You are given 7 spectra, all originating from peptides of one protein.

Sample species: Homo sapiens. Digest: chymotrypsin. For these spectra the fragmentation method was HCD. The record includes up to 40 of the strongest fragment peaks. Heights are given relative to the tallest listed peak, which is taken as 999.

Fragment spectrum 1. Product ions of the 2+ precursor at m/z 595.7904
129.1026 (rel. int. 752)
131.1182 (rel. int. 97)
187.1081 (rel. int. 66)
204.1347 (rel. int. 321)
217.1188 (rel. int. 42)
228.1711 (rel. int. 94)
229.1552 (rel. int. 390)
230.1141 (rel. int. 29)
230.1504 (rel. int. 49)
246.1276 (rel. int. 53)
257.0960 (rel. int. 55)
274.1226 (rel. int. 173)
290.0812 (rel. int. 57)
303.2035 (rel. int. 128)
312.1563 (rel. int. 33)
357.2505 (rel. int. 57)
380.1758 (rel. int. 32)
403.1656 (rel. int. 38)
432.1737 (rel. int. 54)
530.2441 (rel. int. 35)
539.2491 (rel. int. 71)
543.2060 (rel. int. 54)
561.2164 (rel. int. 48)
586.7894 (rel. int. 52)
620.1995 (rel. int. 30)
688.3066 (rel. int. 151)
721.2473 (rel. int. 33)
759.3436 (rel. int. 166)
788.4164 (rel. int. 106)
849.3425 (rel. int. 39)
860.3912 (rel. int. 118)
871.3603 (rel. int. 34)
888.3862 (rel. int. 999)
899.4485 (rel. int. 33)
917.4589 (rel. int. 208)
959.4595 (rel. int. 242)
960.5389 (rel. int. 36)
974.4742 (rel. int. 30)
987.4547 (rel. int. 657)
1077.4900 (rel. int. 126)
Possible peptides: {"IC(cam)ESDQTKPL": "high, 99%"}
Interpreted peaks: {"y2": 229.1552, "y8": 917.4589, "b2": 274.1226, "y9": 1077.4900, "y7": 788.4164, "y9^2": 539.2491, "y3": 357.2505, "int SDQT": 432.1737, "a2": 246.1276, "precursor-H2O^2": 586.7894, "b3": 403.1656, "b9^2": 530.2441, "y8-H2O": 899.4485}

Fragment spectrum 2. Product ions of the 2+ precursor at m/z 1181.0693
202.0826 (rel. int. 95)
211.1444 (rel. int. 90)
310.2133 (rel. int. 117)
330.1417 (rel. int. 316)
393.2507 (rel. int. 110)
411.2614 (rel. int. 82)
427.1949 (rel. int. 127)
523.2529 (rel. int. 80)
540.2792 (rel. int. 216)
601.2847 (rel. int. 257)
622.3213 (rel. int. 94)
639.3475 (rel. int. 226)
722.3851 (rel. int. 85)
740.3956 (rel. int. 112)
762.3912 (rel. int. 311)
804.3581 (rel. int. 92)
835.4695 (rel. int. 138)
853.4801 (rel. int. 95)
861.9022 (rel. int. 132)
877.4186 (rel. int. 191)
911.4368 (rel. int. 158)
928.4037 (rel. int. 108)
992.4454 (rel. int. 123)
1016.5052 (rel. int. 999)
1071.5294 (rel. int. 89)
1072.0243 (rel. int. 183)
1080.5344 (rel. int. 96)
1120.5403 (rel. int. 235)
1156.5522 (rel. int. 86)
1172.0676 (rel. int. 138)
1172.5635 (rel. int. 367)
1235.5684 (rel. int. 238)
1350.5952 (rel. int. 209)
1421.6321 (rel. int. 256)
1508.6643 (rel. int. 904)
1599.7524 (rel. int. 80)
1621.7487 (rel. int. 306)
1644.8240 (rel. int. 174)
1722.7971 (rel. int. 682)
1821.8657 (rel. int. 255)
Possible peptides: {"SNQPIVTISADDKDDTANGPRF": "high, 99%"}
Interpreted peaks: {"y19^2": 1016.5052, "y14": 1508.6643, "y16": 1722.7971, "precursor-NH3^2": 1172.5635, "b3": 330.1417, "y7": 762.3912, "y15": 1621.7487, "y13": 1421.6321, "y17": 1821.8657, "y11": 1235.5684, "y10": 1120.5403, "b6": 639.3475, "b5": 540.2792, "y12": 1350.5952, "y8": 877.4186, "y20-NH3^2": 1072.0243, "y17^2": 911.4368, "precursor-H2O^2": 1172.0676, "b8-H2O": 835.4695, "y16^2": 861.9022, "b4": 427.1949, "y9": 992.4454, "int PIV": 310.2133, "b7": 740.3956, "y20^2": 1080.5344, "b8": 853.4801, "b2": 202.0826, "b6-NH3": 622.3213, "int PI": 211.1444, "y20-H2O^2": 1071.5294, "b7-H2O": 722.3851, "int PIVT": 411.2614, "b15": 1599.7524, "b5-NH3": 523.2529}

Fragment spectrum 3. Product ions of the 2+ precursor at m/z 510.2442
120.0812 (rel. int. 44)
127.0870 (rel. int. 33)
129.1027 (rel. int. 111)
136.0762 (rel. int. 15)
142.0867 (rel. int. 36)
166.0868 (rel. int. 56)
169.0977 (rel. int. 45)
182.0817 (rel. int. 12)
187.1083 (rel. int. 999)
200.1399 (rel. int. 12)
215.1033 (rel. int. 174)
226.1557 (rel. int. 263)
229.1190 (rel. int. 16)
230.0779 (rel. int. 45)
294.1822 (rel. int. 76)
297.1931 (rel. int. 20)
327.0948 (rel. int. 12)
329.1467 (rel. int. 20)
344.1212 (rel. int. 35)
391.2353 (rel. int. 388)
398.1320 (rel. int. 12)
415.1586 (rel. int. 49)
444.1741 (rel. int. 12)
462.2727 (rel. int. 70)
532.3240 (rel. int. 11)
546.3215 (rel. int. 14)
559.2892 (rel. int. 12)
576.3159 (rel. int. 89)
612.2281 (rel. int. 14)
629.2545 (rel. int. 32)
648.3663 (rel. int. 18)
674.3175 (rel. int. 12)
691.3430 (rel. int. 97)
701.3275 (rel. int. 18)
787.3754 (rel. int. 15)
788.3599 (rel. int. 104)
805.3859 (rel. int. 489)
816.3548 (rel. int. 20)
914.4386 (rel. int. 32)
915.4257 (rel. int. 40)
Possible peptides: {"DVNDNAPKF": "high, 99%"}
Interpreted peaks: {"a2": 187.1083, "y7": 805.3859, "y3": 391.2353, "int PK": 226.1557, "b2": 215.1033, "y7-NH3": 788.3599, "y6": 691.3430, "y5": 576.3159, "y2": 294.1822, "y4": 462.2727, "y1": 166.0868, "int NDNA": 415.1586, "int ND": 230.0779, "int AP": 169.0977, "imm(F)": 120.0812, "int NDN": 344.1212, "b6": 629.2545, "b3": 329.1467, "int APK": 297.1931, "y7-H2O": 787.3754, "b6-NH3": 612.2281, "y5-NH3": 559.2892, "b4": 444.1741, "y6-NH3": 674.3175}

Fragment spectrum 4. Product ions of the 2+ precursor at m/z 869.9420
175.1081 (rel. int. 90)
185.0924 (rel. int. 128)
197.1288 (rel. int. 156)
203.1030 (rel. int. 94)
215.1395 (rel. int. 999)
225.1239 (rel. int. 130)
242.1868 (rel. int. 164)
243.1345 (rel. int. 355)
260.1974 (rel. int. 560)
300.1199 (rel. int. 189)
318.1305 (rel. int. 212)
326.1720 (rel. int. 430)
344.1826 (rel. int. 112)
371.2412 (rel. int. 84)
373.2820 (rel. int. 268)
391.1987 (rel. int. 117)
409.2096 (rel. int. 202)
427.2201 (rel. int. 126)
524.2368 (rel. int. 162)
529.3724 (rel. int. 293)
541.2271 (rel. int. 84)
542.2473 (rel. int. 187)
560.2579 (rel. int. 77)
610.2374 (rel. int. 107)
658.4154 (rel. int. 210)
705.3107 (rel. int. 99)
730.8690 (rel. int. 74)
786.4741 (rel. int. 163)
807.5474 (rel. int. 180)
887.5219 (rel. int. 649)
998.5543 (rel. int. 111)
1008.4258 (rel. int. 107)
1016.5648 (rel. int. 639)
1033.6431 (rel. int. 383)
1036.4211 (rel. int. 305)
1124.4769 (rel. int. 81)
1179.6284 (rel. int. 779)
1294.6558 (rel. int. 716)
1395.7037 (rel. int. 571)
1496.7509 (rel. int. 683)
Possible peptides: {"EITTDYETQEGVIKL": "high, 99%"}
Interpreted peaks: {"a2": 215.1395, "y10": 1179.6284, "y11": 1294.6558, "y13": 1496.7509, "y8": 887.5219, "y9": 1016.5648, "y12": 1395.7037, "y2": 260.1974, "b3-H2O": 326.1720, "b2": 243.1345, "y5": 529.3724, "y3": 373.2820, "int TTD": 318.1305, "y6": 658.4154, "int TTD-H2O": 300.1199, "b5-H2O": 542.2473, "y2-H2O": 242.1868, "y7": 786.4741, "b2-H2O": 225.1239, "int TT-H2O": 185.0924, "b4-H2O": 427.2201, "b3": 344.1826, "y9-H2O": 998.5543, "b6-H2O": 705.3107, "int TT": 203.1030, "int TT-CO": 175.1081, "b5": 560.2579}

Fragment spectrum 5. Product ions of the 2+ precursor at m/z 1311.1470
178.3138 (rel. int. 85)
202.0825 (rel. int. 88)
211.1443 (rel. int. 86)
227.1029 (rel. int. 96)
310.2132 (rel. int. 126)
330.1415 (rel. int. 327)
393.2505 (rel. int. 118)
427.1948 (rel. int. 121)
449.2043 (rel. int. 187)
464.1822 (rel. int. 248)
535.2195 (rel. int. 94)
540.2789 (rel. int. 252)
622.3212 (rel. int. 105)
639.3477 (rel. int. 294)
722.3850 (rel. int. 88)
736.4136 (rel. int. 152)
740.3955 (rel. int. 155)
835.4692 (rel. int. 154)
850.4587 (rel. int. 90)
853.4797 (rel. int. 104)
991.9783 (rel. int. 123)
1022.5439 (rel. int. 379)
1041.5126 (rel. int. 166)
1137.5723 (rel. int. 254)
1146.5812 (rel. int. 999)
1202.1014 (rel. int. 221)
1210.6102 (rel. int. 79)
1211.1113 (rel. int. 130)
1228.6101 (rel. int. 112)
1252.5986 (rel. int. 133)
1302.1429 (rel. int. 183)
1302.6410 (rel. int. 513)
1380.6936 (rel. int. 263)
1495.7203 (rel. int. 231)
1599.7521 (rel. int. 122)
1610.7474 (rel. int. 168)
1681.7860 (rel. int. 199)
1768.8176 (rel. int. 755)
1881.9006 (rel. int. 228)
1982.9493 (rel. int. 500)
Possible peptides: {"SNQPIVTISADDKDDTANGPRFIF": "high, 99%"}
Interpreted peaks: {"y21^2": 1146.5812, "y16": 1768.8176, "precursor-NH3^2": 1302.6410, "y18": 1982.9493, "y9": 1022.5439, "b3": 330.1415, "b6": 639.3477, "y12": 1380.6936, "y10": 1137.5723, "b5": 540.2789, "y13": 1495.7203, "y17": 1881.9006, "y22-NH3^2": 1202.1014, "y15": 1681.7860, "precursor-H2O^2": 1302.1429, "y14": 1610.7474, "y19^2": 1041.5126, "b7": 740.3955, "b8-H2O": 835.4692, "y6": 736.4136, "y11": 1252.5986, "y22^2 isotope": 1211.1113, "int PIV": 310.2132, "y18^2": 991.9783, "b15": 1599.7521, "b4": 427.1948, "b23^2": 1228.6101, "b6-NH3": 622.3212, "b8": 853.4797, "y7": 850.4587, "b2": 202.0825, "b7-H2O": 722.3850, "int PI": 211.1443, "y22^2": 1210.6102}

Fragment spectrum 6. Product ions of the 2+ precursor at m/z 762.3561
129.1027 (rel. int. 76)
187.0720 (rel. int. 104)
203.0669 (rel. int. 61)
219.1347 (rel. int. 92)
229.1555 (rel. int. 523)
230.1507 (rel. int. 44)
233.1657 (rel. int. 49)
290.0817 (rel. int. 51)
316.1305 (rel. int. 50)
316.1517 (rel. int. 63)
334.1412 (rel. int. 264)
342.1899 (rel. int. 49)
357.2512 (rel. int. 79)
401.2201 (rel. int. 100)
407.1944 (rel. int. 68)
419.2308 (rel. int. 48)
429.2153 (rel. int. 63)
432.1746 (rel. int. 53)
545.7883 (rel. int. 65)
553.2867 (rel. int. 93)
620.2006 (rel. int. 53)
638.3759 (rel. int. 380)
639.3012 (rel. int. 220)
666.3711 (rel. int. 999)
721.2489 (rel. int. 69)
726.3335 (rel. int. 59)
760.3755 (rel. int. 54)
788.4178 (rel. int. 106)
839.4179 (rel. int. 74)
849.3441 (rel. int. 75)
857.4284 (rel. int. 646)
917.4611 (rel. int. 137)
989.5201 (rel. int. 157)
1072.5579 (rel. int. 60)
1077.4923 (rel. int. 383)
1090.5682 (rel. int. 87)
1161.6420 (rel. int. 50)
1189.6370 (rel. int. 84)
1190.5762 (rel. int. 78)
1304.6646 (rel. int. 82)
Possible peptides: {"EGFIC(cam)ESDQTKPL": "high, 99%"}
Interpreted peaks: {"y2": 229.1555, "y9": 1077.4923, "b3": 334.1412, "y8": 917.4611, "y7": 788.4178, "b2": 187.0720, "y3": 357.2512, "y10": 1190.5762, "b4-H2O": 429.2153, "int SDQT": 432.1746, "b3-H2O": 316.1305, "y6-H2O^2": 342.1899}
Likely also present: ARNPNLPPETVDSL (2+), giving y2 219.1347, b5 553.2867, b6 666.3711, y7 760.3755, y8 857.4284, b9 989.5201, b10 1090.5682, b11 1189.6370, b12 1304.6646

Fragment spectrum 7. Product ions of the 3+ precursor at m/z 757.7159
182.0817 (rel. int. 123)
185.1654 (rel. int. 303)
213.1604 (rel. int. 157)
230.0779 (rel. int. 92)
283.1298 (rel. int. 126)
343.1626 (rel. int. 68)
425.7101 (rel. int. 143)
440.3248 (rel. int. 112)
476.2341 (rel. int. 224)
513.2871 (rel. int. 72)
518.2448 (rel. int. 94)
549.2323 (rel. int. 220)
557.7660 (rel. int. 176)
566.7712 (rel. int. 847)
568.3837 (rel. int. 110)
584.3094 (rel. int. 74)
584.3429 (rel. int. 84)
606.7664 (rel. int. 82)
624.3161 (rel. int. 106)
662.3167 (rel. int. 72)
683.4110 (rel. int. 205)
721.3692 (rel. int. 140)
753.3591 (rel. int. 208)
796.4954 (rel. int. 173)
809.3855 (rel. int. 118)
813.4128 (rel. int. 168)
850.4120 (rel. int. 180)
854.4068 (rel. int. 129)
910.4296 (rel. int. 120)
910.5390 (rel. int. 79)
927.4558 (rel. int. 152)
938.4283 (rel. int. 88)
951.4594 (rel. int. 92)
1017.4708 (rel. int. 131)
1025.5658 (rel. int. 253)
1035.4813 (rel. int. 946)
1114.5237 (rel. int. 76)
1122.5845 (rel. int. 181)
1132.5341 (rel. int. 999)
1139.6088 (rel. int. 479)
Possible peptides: {"IVKVQDINDNPPEFLHETY": "high, 99%"}
Interpreted peaks: {"y9": 1132.5341, "y8": 1035.4813, "y9^2": 566.7712, "b10": 1139.6088, "a2": 185.1654, "b9": 1025.5658, "y4": 549.2323, "int PEFLHE": 753.3591, "b6": 683.4110, "b10-NH3": 1122.5845, "y9-H2O^2": 557.7660, "b7": 796.4954, "b2": 213.1604, "int PPEFLH": 721.3692, "y8-H2O": 1017.4708, "y2": 283.1298, "y1": 182.0817, "y6": 809.3855, "b4": 440.3248, "b5": 568.3837, "int PEFLH": 624.3161, "y8^2": 518.2448, "int ND": 230.0779, "y7": 938.4283, "b8": 910.5390, "y9-H2O": 1114.5237, "int PPEFL": 584.3094, "y5": 662.3167, "b9^2": 513.2871, "int VQD": 343.1626}

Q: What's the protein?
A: Cadherin-11 (CDH11, P55287).

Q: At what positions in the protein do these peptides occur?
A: IVKVQDINDNPPEFLHETY (146-164), EITTDYETQEGVIKL (317-331), DVNDNAPKF (480-488), EGFICESDQTKPL (493-505), ICESDQTKPL (496-505), SNQPIVTISADDKDDTANGPRF (506-527), SNQPIVTISADDKDDTANGPRFIF (506-529).

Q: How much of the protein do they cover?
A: Together they cover 80 out of 796 residues (10%).